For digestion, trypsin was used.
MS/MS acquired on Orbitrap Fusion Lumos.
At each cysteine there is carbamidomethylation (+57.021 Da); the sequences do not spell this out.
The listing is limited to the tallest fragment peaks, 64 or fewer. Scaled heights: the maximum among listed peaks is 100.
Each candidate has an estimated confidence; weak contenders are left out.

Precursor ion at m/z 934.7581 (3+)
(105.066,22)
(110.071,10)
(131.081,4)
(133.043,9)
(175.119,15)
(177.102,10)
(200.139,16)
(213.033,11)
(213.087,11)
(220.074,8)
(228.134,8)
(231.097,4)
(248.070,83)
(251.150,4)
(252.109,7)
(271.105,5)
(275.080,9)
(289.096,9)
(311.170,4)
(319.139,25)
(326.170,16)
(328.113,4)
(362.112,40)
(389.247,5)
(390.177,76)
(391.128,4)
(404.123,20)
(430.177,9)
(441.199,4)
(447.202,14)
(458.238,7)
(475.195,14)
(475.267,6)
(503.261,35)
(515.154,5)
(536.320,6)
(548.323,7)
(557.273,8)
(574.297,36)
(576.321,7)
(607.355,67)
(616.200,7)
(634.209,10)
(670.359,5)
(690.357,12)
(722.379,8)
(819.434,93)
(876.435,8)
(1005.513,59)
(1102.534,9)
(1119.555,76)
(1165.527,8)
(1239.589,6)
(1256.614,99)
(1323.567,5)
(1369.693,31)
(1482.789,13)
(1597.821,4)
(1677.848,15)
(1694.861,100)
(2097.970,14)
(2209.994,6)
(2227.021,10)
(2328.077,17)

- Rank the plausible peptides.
  SCNITECQDPDLLHNWPDAFTLR
ID confidence: 99%

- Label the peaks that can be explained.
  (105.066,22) ?
(110.071,10) imm(H)
(131.081,4) ?
(133.043,9) imm(C(cam))
(175.119,15) y_1+
(177.102,10) ?
(200.139,16) int(NI-CO)
(213.033,11) ?
(213.087,11) int(DP)
(220.074,8) a_2+
(228.134,8) int(NI)
(231.097,4) int(TE)
(248.070,83) b_2+
(251.150,4) int(LH)
(252.109,7) int(HN)
(271.105,5) ?
(275.080,9) int(CN)
(289.096,9) int(CQ)
(311.170,4) ?
(319.139,25) ?
(326.170,16) int(PDL)
(328.113,4) int(DPD)
(362.112,40) b_3+
(389.247,5) y_3+
(390.177,76) ?
(391.128,4) int(TEC)
(404.123,20) int(CQD)
(430.177,9) ?
(441.199,4) int(DPDL)
(447.202,14) a_4+
(458.238,7) ?
(475.195,14) b_4+
(475.267,6) ?
(503.261,35) y_8++
(515.154,5) ?
(536.320,6) y_4+
(548.323,7) ?
(557.273,8) ?
(574.297,36) ?
(576.321,7) ?
(607.355,67) y_5+
(616.200,7) ?
(634.209,10) ?
(670.359,5) ?
(690.357,12) int(PDLLHN)
(722.379,8) y_6+
(819.434,93) y_7+
(876.435,8) ?
(1005.513,59) y_8+
(1102.534,9) y_9-NH3+
(1119.555,76) y_9+
(1165.527,8) ?
(1239.589,6) y_10-NH3+
(1256.614,99) y_10+
(1323.567,5) ?
(1369.693,31) y_11+
(1482.789,13) y_12+
(1597.821,4) y_13+
(1677.848,15) y_14-NH3+
(1694.861,100) y_14+
(2097.970,14) y_17+
(2209.994,6) y_18-NH3+
(2227.021,10) y_18+
(2328.077,17) y_19+